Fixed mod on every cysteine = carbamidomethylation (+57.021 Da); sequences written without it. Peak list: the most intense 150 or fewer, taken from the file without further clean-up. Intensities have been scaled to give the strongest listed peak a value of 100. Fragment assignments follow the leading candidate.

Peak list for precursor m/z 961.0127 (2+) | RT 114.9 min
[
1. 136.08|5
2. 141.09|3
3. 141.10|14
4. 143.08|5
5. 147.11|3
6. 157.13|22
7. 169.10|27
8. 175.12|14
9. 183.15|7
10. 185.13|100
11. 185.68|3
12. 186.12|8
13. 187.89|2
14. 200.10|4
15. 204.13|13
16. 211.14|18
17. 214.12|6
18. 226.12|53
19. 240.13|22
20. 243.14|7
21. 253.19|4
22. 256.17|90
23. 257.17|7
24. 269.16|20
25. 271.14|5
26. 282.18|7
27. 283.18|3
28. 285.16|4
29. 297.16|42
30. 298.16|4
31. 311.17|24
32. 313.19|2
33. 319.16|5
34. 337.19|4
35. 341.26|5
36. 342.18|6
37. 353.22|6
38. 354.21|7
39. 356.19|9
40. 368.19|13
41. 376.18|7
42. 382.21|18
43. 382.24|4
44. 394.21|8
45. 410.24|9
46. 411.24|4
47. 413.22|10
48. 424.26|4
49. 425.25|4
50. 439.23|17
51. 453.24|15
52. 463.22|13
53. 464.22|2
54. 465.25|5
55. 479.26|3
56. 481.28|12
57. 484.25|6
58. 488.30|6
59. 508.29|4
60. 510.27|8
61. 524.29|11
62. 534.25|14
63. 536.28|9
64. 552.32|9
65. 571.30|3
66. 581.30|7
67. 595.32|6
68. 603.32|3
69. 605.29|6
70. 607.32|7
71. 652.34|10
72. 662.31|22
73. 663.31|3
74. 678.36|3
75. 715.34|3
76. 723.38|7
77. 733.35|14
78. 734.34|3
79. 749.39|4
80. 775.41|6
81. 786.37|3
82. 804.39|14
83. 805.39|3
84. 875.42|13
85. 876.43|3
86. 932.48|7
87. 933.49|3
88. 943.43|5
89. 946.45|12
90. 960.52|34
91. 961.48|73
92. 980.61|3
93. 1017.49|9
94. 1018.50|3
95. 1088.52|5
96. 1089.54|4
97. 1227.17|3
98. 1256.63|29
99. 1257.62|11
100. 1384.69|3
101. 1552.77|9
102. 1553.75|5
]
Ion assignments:
mz,ion
147.11,y_1+
204.13,y_2+
319.16,y_3+
376.18,y_4+
463.22,y_5+
534.25,y_6+
605.29,y_7+
662.31,y_8+
733.35,y_9+
804.39,y_10+
875.42,y_11+
946.45,y_12+
1017.49,y_13+
1088.52,y_14+
1256.63,y_16+
1384.69,y_18+
1552.77,y_20+
185.13,b_2+
256.17,b_3+
186.12,y_2-H2O+
715.34,y_9-H2O+
786.37,y_10-H2O+
157.13,a_2+
141.10,internal-PA-CO
143.08,internal-AA
169.10,internal-PA
183.15,internal-LP-CO
200.10,internal-AGA
211.14,internal-LP
214.12,internal-AAA
226.12,internal-PAG
240.13,internal-APA
271.14,internal-AAAG
282.18,internal-ALP
285.16,internal-AAAA
297.16,internal-PAGA
311.17,internal-APAA
353.22,internal-AALP
382.21,internal-PAAAA
394.21,internal-PAGAP
453.24,internal-PAAAAA
465.25,internal-PAGAPA
257.17,b_3+ 13C
298.16,internal-PAGA 13C
663.31,y_8+ 13C
805.39,y_10+ 13C
876.43,y_11+ 13C
1018.50,y_13+ 13C
1257.62,y_16+ 13C
Possible peptides:
* IAALPAGAPAAAAAAAGAASGDGK	99%
Mods: none
Formula: C82H137N25O28
Calculated monoisotopic mass: 1920.0065 Da
Matched intensity: 64%
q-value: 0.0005
Measured neutral mass: 1920.011 Da
Residues whose order the peaks leave open: I1-A2, P5-A6, G7-A8, P9-A10

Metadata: In terms of species, the sample is from Chlamydomonas reinhardtii. The study characterises the ciliary glycocalyx of Chlamydomonas reinhardtii, whose main component is the mucin-like glycoprotein FMG1B, using cryo-EM, cryo-ET and proteomics, and compares wild type with fmg1b and fmg1a-fmg1b mutants. The runs deposited here are in-source CID LC-MS/MS analyses of isolated cilia from the wild-type strain, used to identify N-glycosites of FMG1B. Experimental condition: strain: M32; genotype: wild type; material: isolated cilia. Proteolysis was carried out with trypsin. Acquired on Q Exactive HF with HCD.